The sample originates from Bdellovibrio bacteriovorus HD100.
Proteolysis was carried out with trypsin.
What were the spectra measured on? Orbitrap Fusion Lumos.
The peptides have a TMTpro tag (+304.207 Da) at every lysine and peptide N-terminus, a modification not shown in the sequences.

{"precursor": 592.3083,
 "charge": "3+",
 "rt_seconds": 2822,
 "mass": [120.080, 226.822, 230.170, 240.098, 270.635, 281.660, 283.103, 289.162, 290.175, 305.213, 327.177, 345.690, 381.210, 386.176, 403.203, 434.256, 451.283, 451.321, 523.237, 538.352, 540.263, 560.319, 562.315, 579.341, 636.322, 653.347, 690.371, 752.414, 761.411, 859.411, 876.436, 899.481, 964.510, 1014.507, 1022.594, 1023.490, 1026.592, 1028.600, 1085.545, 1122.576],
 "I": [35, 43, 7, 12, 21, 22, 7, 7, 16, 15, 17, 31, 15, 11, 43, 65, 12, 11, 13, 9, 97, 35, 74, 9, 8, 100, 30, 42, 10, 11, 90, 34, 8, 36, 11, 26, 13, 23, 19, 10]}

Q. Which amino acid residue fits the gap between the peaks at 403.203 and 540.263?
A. Measured gap 137.060 versus residue mass 137.059: a match to histidine (H).

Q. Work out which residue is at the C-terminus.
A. Arginine (R)

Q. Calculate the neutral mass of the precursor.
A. The m/z less the proton mass (1.00728), all multiplied by 3, is 1773.903 Da.

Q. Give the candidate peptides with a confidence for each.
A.
1. EQQADFVLHNNR [high, 99%]

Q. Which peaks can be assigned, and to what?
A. 120.080 (Imm-F); 270.635 (y4²⁺); 289.162 (y2); 305.213 (intact tag); 327.177 (y5²⁺); 386.176 (y3-NH3); 403.203 (y3); 434.256 (b1); 523.237 (y4-NH3); 540.263 (y4); 562.315 (b2); 636.322 (y5-NH3); 653.347 (y5); 690.371 (b3); 752.414 (y6); 761.411 (b4); 859.411 (b5-NH3); 876.436 (b5); 899.481 (y7); 1014.507 (y8); 1085.545 (y9); 1122.576 (b7)